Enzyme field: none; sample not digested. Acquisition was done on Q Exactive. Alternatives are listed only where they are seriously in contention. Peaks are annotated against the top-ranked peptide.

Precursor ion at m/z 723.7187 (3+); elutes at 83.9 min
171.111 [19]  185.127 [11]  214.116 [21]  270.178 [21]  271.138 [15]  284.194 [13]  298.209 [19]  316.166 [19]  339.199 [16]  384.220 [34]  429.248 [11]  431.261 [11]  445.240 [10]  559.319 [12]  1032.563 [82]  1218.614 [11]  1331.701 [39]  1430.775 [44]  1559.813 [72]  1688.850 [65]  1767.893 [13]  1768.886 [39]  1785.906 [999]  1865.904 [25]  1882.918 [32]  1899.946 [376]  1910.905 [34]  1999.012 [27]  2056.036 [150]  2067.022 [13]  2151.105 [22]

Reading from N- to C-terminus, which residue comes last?
Glutamine [Q].

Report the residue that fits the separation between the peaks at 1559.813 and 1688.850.
Gap 129.037: glutamate (E), residue mass 129.043.

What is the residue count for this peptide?
19 residues.

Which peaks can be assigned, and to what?
1032.563 -> y8, 1218.614 -> y10 +AD, 1331.701 -> y11 +L, 1430.775 -> y12 +V, 1559.813 -> y13 +E, 1688.850 -> y14 +E, 1785.906 -> y15 +P, 1899.946 -> y16 +N, 1999.012 -> y17 +V, 2056.036 -> y18 +G, 171.111 -> b2 +LG, 270.178 -> b3 +V, 384.220 -> b4 +N, 1767.893 -> y15-H2O, 1768.886 -> y15-NH3, 1882.918 -> y16-NH3, 185.127 -> LA internal, 214.116 -> VN internal, 271.138 -> GVN internal, 284.194 -> VLA internal

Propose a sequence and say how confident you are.
LGVNPEEVLADLRARNQFQ - 99%

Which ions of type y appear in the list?
y8, y10, y11, y12, y13, y14, y15, y16, y17 and y18.

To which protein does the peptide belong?
Neuropeptide-like peptides nlp-40 (nlp-40, Q9N4D8), residues 105 to 123.